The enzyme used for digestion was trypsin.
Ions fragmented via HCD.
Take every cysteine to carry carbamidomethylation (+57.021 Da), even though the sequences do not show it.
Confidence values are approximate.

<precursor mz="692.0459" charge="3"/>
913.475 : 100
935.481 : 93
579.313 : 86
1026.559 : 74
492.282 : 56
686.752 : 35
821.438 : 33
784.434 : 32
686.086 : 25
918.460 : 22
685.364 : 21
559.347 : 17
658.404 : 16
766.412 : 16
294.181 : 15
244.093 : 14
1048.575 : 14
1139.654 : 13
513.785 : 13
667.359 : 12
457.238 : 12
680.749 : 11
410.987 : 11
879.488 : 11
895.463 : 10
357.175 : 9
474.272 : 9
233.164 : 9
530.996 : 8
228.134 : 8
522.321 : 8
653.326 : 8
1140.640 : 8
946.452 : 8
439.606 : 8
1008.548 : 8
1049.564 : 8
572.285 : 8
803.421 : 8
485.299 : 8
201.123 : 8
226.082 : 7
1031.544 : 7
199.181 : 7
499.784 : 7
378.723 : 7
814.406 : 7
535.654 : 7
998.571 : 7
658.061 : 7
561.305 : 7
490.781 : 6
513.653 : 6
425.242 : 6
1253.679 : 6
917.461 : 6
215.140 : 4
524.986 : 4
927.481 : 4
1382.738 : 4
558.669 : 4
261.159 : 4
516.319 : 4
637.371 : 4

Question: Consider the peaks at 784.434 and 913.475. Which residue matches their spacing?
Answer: With a residue mass of 129.043, glutamate (E) matches the gap of 129.041.

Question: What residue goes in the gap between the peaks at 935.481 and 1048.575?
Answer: It works out to 113.094, which fits leucine or isoleucine (L/I) (residue mass 113.084).

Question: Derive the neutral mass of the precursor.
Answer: Computed: 2073.116 Da. Method: (m/z − 1.00728) × 3.

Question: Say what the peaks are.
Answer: internal LS (201.123) | internal LN (228.134) | a2 (233.164) | internal NQ[Deamidated] (244.093) | b2 (261.159) | y2 (294.181) | internal LNQ[Deamidated] (357.175) | b8^2 (457.238) | y4-H2O (474.272) | y4 (492.282) | b9^2 (513.785) | y5-H2O (561.305) | b5 (572.285) | y5 (579.313) | b6-H2O (667.359) | b6 (685.364) | b7 (784.434) | y7-H2O (803.421) | y7 (821.438) | b8-H2O (895.463) | b8 (913.475) | y8-NH3 (918.460) | y8 (935.481) | a9 (998.571) | b9-H2O (1008.548) | b9 (1026.559) | y9-NH3 (1031.544) | y9 (1048.575) | b10 (1139.654) | b11 (1253.679) | b12 (1382.738)

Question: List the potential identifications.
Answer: FLSHSLVELLNQ[Deamidated]ISPTFK
How sure: 99%